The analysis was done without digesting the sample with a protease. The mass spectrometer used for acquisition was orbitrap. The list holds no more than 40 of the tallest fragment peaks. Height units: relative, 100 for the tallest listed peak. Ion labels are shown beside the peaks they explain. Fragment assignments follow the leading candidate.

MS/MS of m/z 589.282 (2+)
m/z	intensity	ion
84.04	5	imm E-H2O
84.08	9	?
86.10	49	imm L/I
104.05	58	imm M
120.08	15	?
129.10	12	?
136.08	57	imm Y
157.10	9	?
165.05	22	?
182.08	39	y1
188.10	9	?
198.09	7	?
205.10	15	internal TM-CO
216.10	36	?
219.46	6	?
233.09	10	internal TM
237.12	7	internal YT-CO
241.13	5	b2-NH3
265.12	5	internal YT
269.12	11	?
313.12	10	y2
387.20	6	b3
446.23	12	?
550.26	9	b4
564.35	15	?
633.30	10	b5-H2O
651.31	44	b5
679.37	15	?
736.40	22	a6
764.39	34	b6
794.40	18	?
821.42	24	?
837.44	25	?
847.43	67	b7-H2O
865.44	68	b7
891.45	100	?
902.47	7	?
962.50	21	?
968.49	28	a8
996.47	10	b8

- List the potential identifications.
  RTEYTITMY (prob. 0.99)